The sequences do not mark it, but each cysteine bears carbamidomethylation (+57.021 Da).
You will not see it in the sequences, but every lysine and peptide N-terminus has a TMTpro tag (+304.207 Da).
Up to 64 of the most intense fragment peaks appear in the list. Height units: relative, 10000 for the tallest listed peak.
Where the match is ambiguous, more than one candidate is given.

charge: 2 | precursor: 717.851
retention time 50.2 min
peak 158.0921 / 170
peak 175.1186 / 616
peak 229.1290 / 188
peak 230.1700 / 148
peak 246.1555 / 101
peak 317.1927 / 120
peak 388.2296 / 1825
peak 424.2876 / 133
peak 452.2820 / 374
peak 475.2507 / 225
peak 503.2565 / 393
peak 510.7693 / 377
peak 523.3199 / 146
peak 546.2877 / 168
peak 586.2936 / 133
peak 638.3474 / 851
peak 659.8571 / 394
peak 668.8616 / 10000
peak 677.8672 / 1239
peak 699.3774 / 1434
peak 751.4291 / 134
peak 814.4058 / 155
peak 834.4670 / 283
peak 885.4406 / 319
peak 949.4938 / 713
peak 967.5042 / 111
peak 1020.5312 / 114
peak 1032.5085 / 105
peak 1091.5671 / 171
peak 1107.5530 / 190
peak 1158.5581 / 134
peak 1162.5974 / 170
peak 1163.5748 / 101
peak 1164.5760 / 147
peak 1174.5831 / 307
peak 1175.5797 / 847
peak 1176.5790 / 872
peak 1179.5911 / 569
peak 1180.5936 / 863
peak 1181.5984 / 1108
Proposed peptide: FADLT(ph)DAAAR, firm, 99%
PTMs: phosphorylation on T5; Monoisotopic mass: 1433.6877 Da; Bonds covered: 9 of 9; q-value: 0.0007; Taxon: Homo sapiens; Precursor neutral mass: 1433.687 Da
Explained peaks: 158.0921 [y1-NH3], 175.1186 [y1], 229.1290 [y2-NH3], 246.1555 [y2], 317.1927 [y3], 388.2296 [y4], 424.2876 [a1], 452.2820 [b1], 503.2565 [y5], 523.3199 [b2], 586.2936 [y6-H3PO4], 638.3474 [b3], 668.8616 [precursor-H3PO4^2], 699.3774 [y7-H3PO4], 751.4291 [b4], 814.4058 [y8-H3PO4], 834.4670 [b5-H3PO4], 885.4406 [y9-H3PO4], 949.4938 [b6-H3PO4], 1020.5312 [b7-H3PO4], 1091.5671 [b8-H3PO4], 1162.5974 [b9-H3PO4]

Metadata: Source organism: Homo sapiens. Experimental condition: run type: fraction series; extract: Fe-NTA phosphopeptide enrichment; fraction: 14. The sample was digested using trypsin. Instrument and fragmentation method: Orbitrap Ascend, HCD.